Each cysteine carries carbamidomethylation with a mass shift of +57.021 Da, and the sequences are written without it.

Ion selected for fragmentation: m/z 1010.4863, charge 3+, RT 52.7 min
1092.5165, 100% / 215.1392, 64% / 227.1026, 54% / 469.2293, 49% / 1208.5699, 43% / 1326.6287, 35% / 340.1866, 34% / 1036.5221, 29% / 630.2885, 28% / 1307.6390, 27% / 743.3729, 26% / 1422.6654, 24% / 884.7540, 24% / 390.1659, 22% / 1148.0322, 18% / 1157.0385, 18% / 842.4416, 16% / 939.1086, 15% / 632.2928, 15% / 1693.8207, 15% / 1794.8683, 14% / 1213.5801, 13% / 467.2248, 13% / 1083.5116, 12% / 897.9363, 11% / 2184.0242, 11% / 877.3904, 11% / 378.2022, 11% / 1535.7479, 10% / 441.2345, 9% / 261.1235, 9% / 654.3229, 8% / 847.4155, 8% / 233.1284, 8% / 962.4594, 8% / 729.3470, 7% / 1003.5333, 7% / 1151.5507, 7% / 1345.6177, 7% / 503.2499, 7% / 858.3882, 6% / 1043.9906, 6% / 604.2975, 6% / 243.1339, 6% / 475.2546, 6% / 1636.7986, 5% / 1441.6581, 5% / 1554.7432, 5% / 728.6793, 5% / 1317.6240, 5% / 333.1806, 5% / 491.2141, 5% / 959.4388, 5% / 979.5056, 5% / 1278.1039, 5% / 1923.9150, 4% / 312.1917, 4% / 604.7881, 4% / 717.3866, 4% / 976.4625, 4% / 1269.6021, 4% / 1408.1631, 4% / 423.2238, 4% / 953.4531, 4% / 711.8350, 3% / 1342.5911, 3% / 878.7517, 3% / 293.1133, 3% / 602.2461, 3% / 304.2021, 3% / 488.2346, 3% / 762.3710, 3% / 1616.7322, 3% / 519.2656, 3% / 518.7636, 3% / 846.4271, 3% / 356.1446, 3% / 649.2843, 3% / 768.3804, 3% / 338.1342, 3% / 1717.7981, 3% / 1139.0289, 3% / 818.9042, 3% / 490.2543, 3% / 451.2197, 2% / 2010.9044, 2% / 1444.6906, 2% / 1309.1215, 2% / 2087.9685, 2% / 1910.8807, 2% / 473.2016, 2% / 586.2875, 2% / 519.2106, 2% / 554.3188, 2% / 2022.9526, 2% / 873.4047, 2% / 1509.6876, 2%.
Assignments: 467.2248 -> y3 +YER; 630.2885 -> y4 +Y; 743.3729 -> y5 +I; 842.4416 -> y6 +V; 979.5056 -> y7 +H; 490.2543 -> y7++; 1036.5221 -> y8 +G; 518.7636 -> y8++; 1151.5507 -> y9 +D; 1208.5699 -> y10 +G; 604.7881 -> y10++; 1307.6390 -> y11 +V; 654.3229 -> y11++; 1422.6654 -> y12 +D; 711.8350 -> y12++; 1535.7479 -> y13 +L; 768.3804 -> y13++; 1636.7986 -> y14 +T; 818.9042 -> y14++; 1693.8207 -> y15 +G; 847.4155 -> y15++; 1794.8683 -> y16 +T; 897.9363 -> y16++; 1923.9150 -> y17 +E; 962.4594 -> y17++; 1043.9906 -> y18++ +Y; 2184.0242 -> y19 +P; 1092.5165 -> y19++; 1157.0385 -> y20++ +E; 1213.5801 -> y21++ +I; 1278.1039 -> y22++ +E; 1326.6287 -> y23++ +P; 884.7540 -> y23+++; 1408.1631 -> y24++ +Y; 939.1086 -> y24+++; 215.1392 -> b2 +TL; 378.2022 -> b3 +Y; 475.2546 -> b4 +P; 604.2975 -> b5 +E; 717.3866 -> b6 +I; 846.4271 -> b7 +E; 953.4531 -> y17-H2O++; 1083.5116 -> y19-H2O++; 1148.0322 -> y20-H2O++; 1317.6240 -> y23-H2O++; 586.2875 -> b5-H2O; 227.1026 -> int. PE; 233.1284 -> int. YP-CO; 243.1339 -> int. EI; 261.1235 -> int. YP; 293.1133 -> int. YE; 340.1866 -> int. PEI; 390.1659 -> int. YPE; 469.2293 -> int. PEIE; 491.2141 -> int. PYET; 503.2499 -> int. LYPE; 519.2106 -> int. EPYE; 649.2843 -> int. PYETGT; 729.3470 -> int. PEIEPY; 519.2656 -> y8++ isotope
ID: TLYPEIEPYETGTLDVGDGHVIYYER (confident, 99%)
Theoretical neutral mass: 3028.4342 Da; Precursor mass error: +0.9 ppm; Backbone bonds with an ion: 22 of 25; Protein: Proline iminopeptidase (pip, Q0JY77); Protein's organism: Cupriavidus necator; Precursor neutral mass: 3028.437 Da; Residues whose order the peaks leave open: T1-L2, Y24-R26

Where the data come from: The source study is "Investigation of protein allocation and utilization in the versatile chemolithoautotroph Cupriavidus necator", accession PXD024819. Derived from Cupriavidus necator H16. Proteins were cut into peptides with trypsin. The instrument in this experiment was Q Exactive HF; ions were fragmented by HCD.